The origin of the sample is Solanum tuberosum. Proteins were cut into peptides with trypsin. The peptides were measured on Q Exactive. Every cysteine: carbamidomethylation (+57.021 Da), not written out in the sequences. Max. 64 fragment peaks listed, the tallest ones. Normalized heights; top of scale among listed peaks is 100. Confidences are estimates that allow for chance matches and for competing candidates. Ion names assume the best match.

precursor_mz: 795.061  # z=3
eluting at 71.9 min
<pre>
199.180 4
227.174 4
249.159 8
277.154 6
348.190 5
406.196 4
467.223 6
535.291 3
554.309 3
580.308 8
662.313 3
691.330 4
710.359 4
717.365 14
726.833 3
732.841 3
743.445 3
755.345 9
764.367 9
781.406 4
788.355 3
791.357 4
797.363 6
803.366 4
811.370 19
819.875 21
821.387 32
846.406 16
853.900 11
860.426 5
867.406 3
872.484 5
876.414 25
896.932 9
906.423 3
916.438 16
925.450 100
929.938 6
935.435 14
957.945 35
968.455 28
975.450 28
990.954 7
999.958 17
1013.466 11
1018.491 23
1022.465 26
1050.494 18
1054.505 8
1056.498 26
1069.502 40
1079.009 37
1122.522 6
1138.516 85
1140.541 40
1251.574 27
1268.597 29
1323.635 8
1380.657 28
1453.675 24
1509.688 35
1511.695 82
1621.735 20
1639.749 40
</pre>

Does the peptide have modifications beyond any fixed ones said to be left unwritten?
Yes, glutarylation on K9.

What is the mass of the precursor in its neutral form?
First m/z − 1.00728, then × 3: 2382.161 Da.

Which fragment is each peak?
{"199.180": "a2", "227.174": "b2", "406.196": "internal-LEY", "467.223": "y3", "580.308": "y4", "717.365": "y5", "755.345": "y10++", "811.370": "y11-NH3++", "819.875": "y11++", "846.406": "y6", "867.406": "y12-H2O++", "876.414": "y12++", "957.945": "y13++", "975.450": "y7", "1013.466": "y14-H2O++", "1022.465": "y14++", "1079.009": "y15++", "1138.516": "y8", "1380.657": "y9", "1509.688": "y10"}

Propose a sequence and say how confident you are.
LLLEYLEEK(glut)YEEHLYER (prob. 90%)